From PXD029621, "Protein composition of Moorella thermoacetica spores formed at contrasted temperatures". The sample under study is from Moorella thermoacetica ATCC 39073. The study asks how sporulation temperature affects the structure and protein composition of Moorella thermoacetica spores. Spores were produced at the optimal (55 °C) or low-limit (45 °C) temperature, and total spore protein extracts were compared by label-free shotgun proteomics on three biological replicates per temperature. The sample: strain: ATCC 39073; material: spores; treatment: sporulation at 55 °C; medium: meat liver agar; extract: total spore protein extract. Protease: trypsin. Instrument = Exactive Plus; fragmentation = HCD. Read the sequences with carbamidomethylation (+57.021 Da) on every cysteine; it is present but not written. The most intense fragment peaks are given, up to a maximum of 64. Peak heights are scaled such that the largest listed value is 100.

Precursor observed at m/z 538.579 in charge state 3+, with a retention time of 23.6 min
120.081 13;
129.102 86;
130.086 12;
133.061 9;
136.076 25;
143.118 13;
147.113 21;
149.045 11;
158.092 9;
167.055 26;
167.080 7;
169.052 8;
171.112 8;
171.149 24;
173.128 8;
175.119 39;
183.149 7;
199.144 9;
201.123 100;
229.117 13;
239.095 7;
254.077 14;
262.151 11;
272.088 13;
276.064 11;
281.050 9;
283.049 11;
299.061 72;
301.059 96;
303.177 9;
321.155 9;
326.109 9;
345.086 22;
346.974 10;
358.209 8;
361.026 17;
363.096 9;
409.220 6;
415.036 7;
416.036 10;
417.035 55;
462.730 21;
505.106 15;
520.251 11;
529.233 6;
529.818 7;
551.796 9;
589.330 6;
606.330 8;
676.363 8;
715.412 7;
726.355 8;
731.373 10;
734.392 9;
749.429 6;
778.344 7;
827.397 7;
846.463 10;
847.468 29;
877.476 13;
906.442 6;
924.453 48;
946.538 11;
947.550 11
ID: DIDCSVPTGEQQHK - 0.90
Modifications: only the fixed ones; Share of listed intensity explained: 31%; Backbone bonds with an ion: 5 of 13; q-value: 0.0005; Taxon: Moorella thermoacetica; Precursor neutral mass: 1612.715 Da; Residues the ladder does not order: D1-I2, D3-V6, G9-H13
Fragment assignments: 201.12 a2, 129.10 y1-H2O, 924.45 y8, 345.09 int DCS-H2O, 147.11 y1, 462.73 y8++, 229.12 b2, 130.09 y1-NH3, 363.10 int DCS, 726.36 y6, 827.40 y7, 906.44 y8-H2O